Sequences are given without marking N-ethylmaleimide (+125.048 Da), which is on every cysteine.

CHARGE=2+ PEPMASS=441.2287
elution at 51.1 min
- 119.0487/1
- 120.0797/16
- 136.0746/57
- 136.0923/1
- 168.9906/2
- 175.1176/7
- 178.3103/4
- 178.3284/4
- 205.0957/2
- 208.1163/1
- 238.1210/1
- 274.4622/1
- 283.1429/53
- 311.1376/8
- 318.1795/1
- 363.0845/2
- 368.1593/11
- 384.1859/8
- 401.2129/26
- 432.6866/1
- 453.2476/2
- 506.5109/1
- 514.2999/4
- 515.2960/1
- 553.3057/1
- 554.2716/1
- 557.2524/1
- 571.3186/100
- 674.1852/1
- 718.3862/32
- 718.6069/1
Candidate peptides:
  YFGLPER (99%)
Precursor mass error: -1.6 ppm | Cleavages seen: 5 of 6 | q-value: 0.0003 | Order not shown by the fragments: P5-E6
What each peak is:
- 119.0487/1 = ?
- 120.0797/16 = Imm-F
- 136.0746/57 = Imm-Y
- 136.0923/1 = ?
- 168.9906/2 = ?
- 175.1176/7 = y1
- 178.3103/4 = ?
- 178.3284/4 = ?
- 205.0957/2 = int(FG)
- 208.1163/1 = ?
- 238.1210/1 = ?
- 274.4622/1 = ?
- 283.1429/53 = a2
- 311.1376/8 = b2
- 318.1795/1 = int(FGL)
- 363.0845/2 = ?
- 368.1593/11 = b3
- 384.1859/8 = y3-NH3
- 401.2129/26 = y3
- 432.6866/1 = ?
- 453.2476/2 = ?
- 506.5109/1 = ?
- 514.2999/4 = y4
- 515.2960/1 = ?
- 553.3057/1 = y5-H2O
- 554.2716/1 = ?
- 557.2524/1 = ?
- 571.3186/100 = y5
- 674.1852/1 = ?
- 718.3862/32 = y6
- 718.6069/1 = ?

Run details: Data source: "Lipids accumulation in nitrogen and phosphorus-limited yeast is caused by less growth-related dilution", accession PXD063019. The study's record names Yarrowia lipolytica and Rhodotorula toruloides. Recorded for this sample: strain: IFO0880; material: cells; method: label-free data-dependent acquisition, Orbitrap Fusion Lumos. Protease used: trypsin. The fragmentation method was HCD.